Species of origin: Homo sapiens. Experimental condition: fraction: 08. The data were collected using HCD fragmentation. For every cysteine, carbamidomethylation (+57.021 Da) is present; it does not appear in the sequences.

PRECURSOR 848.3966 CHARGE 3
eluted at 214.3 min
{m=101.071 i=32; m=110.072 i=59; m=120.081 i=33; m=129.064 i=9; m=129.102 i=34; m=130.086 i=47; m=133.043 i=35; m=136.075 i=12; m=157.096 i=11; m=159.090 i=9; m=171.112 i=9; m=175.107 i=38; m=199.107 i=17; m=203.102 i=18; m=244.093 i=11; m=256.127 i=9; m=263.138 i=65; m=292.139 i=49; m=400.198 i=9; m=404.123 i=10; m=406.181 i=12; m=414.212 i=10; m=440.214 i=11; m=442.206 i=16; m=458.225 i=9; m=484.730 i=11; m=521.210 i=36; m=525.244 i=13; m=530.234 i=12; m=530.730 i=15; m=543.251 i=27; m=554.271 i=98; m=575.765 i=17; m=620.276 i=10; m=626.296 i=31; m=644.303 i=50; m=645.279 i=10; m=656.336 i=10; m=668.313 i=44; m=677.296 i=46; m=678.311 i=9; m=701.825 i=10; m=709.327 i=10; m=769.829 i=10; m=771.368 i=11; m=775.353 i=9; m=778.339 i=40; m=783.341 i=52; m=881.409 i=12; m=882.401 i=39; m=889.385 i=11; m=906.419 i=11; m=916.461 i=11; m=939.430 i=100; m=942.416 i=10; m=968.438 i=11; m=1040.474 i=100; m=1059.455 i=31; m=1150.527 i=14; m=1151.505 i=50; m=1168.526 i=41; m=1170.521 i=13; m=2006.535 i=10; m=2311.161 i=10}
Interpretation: TTPTGWTLDQCIQTGVDNPGHPF with an M+1 precursor (0.90)
Molecular formula: C111H164N30O37S; Monoisotopic mass: 2541.1594 Da; Matched intensity: 73%; Bonds covered: 12 of 22; From protein: Creatine kinase U-type, mitochondrial (CKMT1A, P12532); Protein positions: 79-101; Precursor neutral mass: 2542.168 Da (M+1 peak); Residues whose order the peaks leave open: P3-G5, T7-I12, P19-G20, P22-F23
Interpreted peaks: 1040.474 y10, 939.430 y9, 554.271 y5, 263.138 y2, 110.072 immonium H, 783.341 y7, 1151.505 y11-17, 644.303 b6, 292.139 internal PGH, 668.313 y6, 1168.526 y11, 882.401 y8, 175.107 a2, 133.043 immonium C(cam), 129.102 internal GV-28, 120.081 immonium F, 101.071 immonium Q, 626.296 b6-18, 543.251 internal PTGWT, 203.102 b2, 575.765 y11-18^2, 199.107 internal TP, 442.206 internal PTGW, 1150.527 y11-18, 530.234 internal QCIQ, 406.181 internal NPGH, 244.093 internal DQ, 440.214 b5-18, 157.096 internal GV, 656.336 internal PTGWTL, 404.123 internal DQC, 400.198 y3, 458.225 b5, 159.090 immonium W, 171.112 internal TP-28, 256.127 internal PTG